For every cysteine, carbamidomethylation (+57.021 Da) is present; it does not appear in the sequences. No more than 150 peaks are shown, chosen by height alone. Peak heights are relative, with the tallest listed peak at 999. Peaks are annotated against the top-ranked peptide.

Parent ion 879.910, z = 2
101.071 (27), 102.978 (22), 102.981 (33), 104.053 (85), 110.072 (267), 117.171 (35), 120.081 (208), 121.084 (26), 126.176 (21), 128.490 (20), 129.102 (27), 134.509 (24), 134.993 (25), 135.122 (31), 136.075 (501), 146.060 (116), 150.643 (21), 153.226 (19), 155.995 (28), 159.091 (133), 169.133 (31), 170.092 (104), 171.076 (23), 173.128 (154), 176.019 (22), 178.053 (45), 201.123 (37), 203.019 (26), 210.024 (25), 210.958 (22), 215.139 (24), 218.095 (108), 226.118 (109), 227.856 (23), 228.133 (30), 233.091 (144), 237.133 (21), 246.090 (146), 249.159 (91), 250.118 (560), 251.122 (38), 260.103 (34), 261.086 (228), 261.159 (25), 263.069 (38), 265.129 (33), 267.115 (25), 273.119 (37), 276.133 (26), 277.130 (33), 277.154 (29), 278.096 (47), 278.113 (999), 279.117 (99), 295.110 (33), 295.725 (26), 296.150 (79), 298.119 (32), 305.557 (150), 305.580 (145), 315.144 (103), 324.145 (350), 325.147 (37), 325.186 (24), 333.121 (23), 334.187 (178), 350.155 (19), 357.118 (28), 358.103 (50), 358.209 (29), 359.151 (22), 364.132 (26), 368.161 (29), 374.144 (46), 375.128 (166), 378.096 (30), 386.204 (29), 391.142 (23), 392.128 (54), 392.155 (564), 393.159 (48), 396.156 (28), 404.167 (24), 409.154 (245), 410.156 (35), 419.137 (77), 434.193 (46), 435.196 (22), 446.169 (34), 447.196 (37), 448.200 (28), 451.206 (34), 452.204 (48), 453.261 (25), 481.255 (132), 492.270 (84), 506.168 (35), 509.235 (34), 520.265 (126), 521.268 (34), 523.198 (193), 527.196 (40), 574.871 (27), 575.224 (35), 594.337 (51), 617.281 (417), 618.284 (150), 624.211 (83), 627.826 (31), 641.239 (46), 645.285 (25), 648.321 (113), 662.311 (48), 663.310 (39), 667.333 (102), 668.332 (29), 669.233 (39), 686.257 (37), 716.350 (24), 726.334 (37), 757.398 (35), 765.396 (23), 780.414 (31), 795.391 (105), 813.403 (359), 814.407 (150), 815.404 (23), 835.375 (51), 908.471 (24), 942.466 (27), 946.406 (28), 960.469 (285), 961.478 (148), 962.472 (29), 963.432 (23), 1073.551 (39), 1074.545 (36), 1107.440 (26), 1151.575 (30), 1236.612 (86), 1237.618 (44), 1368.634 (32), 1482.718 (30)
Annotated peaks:
m/z 617.281: y4
m/z 716.350: y5 +V
m/z 813.403: y6 +P
m/z 960.469: y7 +F
m/z 1073.551: y8 +I
m/z 1236.612: y9 +Y
m/z 278.113: b2 +NY
m/z 392.155: b3 +N
m/z 523.198: b4 +M
m/z 686.257: b5 +Y
m/z 946.406: b7 +IF
m/z 276.133: y2-18
m/z 260.103: b2-18
m/z 261.086: b2-17
m/z 374.144: b3-18
m/z 375.128: b3-17
m/z 506.168: b4-17
m/z 669.233: b5-17
m/z 250.118: a2
m/z 218.095: int NM-28
m/z 237.133: int VH
m/z 246.090: int NM
m/z 249.159: int YI-28
m/z 261.159: int IF
m/z 267.115: int MY-28
m/z 277.154: int YI
m/z 295.110: int MY
m/z 296.150: int HW-28
m/z 315.144: int WQ
m/z 324.145: int HW
m/z 334.187: int PVH
m/z 358.209: int IFP
m/z 409.154: int YNM
m/z 452.204: int HWQ
m/z 481.255: int FPVH
m/z 520.265: int PVHW
m/z 648.321: int PVHWQ
m/z 101.071: Imm-Q
m/z 104.053: Imm-M
m/z 110.072: Imm-H
m/z 120.081: Imm-F
m/z 136.075: Imm-Y
m/z 159.091: Imm-W
m/z 121.084: Imm-F 13C
m/z 251.122: a2 13C
m/z 279.117: b2 13C
m/z 325.147: int HW 13C
m/z 393.159: b3 13C
m/z 410.156: int YNM 13C
m/z 521.268: int PVHW 13C
m/z 618.284: y4 13C
m/z 814.407: y6 13C
m/z 815.404: y6 13C2
m/z 961.478: y7 13C
m/z 1237.618: y9 13C
Candidate sequences:
1) NYNMYIFPVHWQF, probability 0.99
Modifications: none; Theoretical neutral mass: 1757.8024 Da; Bonds covered: 8 of 12; Source protein: SPARC (Sparc, P07214); Protein positions: 222-234; Protein's organism: Mus musculus; Observed mass: 1757.805 Da

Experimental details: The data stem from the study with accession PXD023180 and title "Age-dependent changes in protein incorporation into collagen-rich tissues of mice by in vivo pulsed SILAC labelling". The analysed material came from Mus musculus. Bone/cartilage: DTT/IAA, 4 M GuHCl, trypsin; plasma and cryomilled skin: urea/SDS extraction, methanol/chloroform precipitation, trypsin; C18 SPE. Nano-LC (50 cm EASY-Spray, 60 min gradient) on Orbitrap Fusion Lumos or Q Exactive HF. Sample details: treatment: pulsed SILAC heavy lysine diet. Digested with trypsin. Tandem mass spectra were obtained by HCD.